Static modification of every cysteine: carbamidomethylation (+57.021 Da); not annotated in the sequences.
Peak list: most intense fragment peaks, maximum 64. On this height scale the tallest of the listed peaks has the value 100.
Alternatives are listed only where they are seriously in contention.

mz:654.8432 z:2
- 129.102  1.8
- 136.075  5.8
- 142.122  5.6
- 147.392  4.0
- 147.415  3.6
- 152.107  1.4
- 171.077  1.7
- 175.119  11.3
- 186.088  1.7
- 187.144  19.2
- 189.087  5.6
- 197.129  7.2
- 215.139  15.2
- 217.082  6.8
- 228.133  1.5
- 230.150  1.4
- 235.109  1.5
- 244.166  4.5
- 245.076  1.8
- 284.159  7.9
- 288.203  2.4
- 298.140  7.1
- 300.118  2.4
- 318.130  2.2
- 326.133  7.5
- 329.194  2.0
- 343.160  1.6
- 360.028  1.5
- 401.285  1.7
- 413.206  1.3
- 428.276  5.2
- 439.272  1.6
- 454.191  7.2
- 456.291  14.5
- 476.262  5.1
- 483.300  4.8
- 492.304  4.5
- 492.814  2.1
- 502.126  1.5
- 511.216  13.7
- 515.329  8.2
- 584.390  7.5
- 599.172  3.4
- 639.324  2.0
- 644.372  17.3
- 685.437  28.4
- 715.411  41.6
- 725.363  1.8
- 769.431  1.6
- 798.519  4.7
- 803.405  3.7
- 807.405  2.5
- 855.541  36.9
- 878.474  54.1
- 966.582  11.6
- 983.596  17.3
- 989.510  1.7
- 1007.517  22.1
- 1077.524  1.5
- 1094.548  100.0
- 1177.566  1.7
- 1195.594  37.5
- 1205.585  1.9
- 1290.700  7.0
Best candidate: ITSEYAENIIR
Confidence: 0.99
Matched intensity: 61%
Bonds covered: 10 of 10
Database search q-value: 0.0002
Protein match: Tyrosine-protein kinase receptor (LOC113501838, A0A7E5WE26)
Protein positions: 164-174
Observed mass: 1307.672 Da
Stretches of unproven order: none
Interpreted peaks:
175.12	y1+
288.20	y2+
401.29	y3+
515.33	y4+
644.37	y5+
715.41	y6+
878.47	y7+
1007.52	y8+
1094.55	y9+
1195.59	y10+
215.14	b2+
989.51	y8-H2O+
1077.52	y9-NH3+
197.13	b2-H2O+
284.16	b3-H2O+
413.21	b4-H2O+
187.14	a2+
171.08	internal TS-H2O
189.09	internal TS
217.08	internal SE
228.13	internal NI
235.11	internal YA
300.12	internal TSE-H2O
318.13	internal TSE
136.08	immonium Y

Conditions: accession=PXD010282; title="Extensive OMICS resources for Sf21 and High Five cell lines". The study's record names Spodoptera frugiperda and Trichoplusia ni. Recorded for this sample: strain: High Five; material: cells; extract: tryptic peptides, high pH reversed-phase prefractionated; method: MaxQuant Andromeda peak list, HCD FTMS. Proteolysis was carried out with trypsin. Charge deconvolution was applied to those fragments whose charge was readable.